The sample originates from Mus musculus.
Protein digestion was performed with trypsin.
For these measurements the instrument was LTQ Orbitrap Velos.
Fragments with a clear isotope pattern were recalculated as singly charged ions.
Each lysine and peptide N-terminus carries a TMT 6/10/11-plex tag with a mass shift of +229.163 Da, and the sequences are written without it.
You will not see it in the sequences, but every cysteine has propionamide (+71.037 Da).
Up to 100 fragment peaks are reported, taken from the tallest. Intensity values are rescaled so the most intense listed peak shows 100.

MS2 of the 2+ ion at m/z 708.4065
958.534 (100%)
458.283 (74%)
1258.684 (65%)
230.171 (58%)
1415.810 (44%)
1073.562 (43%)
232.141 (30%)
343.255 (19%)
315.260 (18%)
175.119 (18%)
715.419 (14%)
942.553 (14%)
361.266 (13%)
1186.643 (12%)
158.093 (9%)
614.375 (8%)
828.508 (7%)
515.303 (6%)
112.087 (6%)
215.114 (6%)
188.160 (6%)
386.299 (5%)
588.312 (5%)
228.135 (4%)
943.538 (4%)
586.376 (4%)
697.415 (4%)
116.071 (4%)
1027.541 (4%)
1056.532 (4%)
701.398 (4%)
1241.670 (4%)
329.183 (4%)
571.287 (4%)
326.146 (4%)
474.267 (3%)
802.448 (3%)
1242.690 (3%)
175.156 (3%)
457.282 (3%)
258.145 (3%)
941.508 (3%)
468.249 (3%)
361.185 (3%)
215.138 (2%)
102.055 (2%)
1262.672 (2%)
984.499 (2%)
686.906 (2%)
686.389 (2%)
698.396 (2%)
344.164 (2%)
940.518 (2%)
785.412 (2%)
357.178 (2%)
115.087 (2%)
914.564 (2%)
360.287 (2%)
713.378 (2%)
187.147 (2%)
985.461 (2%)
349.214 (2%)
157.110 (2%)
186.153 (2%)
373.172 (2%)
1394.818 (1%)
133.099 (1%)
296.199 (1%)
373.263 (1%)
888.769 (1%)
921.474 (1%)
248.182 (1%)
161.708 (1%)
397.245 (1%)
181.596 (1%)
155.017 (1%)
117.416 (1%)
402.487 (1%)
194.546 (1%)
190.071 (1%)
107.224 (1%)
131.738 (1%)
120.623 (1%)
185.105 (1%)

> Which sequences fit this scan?
LN[Deamidated]GVTLNLEGR
Probability correct: 0.99
Not ruled out: none

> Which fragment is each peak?
102.055 is immonium E | 112.087 is immonium R-NH3 | 157.110 is y1-H2O | 158.093 is y1-NH3 | 175.119 is y1 | 187.147 is internal TL-CO | 215.114 is y2-NH3 | 215.138 is internal TL | 228.135 is internal LN | 230.171 is whole tag | 232.141 is y2 | 258.145 is internal GVT | 315.260 is a1 | 329.183 is internal TLN | 343.255 is b1 | 357.178 is internal NLE | 361.185 is y3 | 373.172 is internal N[Deamidated]GVT | 458.283 is b2 | 474.267 is y4 | 515.303 is b3 | 571.287 is y5-NH3 | 586.376 is a4 | 588.312 is y5 | 614.375 is b4 | 697.415 is b5-H2O | 698.396 is b5-NH3 | 701.398 is y6 | 715.419 is b5 | 785.412 is y7-NH3 | 802.448 is y7 | 828.508 is b6 | 940.518 is y9-H2O | 941.508 is y9-NH3 | 942.553 is b7 | 958.534 is y9 | 1056.532 is y10-NH3 | 1073.562 is y10 | 1415.810 is p